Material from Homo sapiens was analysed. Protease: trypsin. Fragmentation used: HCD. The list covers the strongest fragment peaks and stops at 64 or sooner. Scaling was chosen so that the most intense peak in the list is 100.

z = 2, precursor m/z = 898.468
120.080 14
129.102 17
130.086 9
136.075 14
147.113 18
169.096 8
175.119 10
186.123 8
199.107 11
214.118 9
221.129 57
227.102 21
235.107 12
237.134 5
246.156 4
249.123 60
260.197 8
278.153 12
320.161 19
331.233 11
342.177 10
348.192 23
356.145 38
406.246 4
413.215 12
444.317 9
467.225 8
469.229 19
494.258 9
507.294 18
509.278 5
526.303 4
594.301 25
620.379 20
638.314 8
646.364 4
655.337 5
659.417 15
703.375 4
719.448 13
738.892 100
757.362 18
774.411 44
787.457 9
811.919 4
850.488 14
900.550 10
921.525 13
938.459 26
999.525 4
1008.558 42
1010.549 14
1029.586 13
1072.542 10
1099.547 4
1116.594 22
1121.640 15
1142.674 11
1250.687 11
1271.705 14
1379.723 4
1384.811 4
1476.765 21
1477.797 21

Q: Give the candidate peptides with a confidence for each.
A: TFAPEEISAMVLTKMK
Certainty: high, 99%
Runners-up: n/a

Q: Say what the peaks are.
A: immonium F 120.080; y_1-18 129.102; y_1-17 130.086; y_1 147.113; internal-AP 169.096; internal-PE-28 199.107; a_2 221.129; internal-PE 227.102; b_2 249.123; y_2 278.153; b_3 320.161; internal-PEE 356.145; y_3 406.246; internal-PEEI 469.229; y_4 507.294; y_5 620.379; y_6 719.448; y_13(2+) 738.892; y_14(2+) 774.411; y_7 850.488; y_8 921.525; y_9 1008.558; y_10 1121.640; y_11 1250.687; y_12 1379.723

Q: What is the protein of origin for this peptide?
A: Endoplasmic reticulum chaperone BiP (HSPA5, P11021), residues 139 to 154.

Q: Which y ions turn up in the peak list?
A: y1, y2, y3, y4, y5, y6, y7, y8, y9, y10, y11, y12, y13 and y14.

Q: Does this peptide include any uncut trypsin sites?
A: The sequence shows 1: after K14.